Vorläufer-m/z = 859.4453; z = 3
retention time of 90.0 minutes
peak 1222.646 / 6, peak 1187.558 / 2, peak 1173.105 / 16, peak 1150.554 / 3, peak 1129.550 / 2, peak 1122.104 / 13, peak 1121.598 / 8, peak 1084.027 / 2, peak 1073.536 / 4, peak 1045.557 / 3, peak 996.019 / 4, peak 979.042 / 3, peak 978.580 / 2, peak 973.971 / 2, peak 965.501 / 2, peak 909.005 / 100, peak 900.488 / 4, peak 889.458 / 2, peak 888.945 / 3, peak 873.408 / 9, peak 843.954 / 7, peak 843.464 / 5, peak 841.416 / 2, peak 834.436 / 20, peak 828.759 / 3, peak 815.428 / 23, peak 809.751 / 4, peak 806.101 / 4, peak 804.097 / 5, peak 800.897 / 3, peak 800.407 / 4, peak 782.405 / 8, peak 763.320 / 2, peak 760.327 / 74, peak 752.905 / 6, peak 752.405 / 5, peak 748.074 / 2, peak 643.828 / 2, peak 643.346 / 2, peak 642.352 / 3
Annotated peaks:
y8	760.327
y9	873.408
y11	1073.536
b13^2+	752.405
b16^2+	909.005
b20^2+	1121.598
b21^2+	1173.105
b22^2+	1222.646
b15-H2O^2+	843.464
b15-NH3^2+	843.954
b16-NH3^2+	900.488
b13^2+ 13C	752.905
b20^2+ 13C	1122.104
Shortlist:
1) FSQ[+0.9840]VLKDITDKNISLIPDNVCVGG | 50%
2) FSQVLKDITDKN[+0.9840]ISLIPDNVCVGG | 30%

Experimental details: The proteins had been digested by trypsin. The peptide ions were fragmented by CID; the mass spectrometer was LTQ Orbitrap Velos.